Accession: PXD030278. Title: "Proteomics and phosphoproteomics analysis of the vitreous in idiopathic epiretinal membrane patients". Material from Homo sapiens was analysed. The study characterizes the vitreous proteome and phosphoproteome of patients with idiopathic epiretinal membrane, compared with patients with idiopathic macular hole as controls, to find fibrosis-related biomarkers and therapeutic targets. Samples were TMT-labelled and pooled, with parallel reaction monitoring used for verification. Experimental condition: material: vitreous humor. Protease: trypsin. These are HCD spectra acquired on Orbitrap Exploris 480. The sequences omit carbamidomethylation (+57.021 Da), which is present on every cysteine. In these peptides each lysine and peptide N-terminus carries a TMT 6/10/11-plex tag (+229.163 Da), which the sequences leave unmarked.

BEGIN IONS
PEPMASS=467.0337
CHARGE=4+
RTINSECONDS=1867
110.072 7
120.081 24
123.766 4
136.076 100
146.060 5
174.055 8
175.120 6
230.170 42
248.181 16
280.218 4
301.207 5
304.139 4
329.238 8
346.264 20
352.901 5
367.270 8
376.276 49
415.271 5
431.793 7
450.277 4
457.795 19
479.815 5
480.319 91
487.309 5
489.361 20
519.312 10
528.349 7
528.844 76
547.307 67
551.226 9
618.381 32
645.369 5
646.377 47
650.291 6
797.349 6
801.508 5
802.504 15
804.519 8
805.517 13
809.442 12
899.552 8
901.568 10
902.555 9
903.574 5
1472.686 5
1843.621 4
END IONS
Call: VW[Dioxidation]VYPPEKK, probability 90%
PTMs: dioxidation on W2 | Chemical formula: C81[13C]12H144N15[15N]3O21 | Precursor error: -0.5 ppm | Intensity explained: 67% | Bond coverage: 8 of 8 | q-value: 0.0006 | From protein: Hemopexin (HPX, P02790) | Location: 116-124 | Precursor neutral mass: 1864.106 Da
Explained peaks: 136.076 [imm(Y)], 230.170 [tag ion], 329.238 [b_1], 352.901 [y_5 3+], 367.270 [y_2 2+], 376.276 [y_1], 431.793 [y_3 2+], 480.319 [y_4 2+], 487.309 [internal-EK], 519.312 [a_2], 528.844 [y_5 2+], 547.307 [b_2], 618.381 [a_3], 646.377 [b_3], 809.442 [b_4]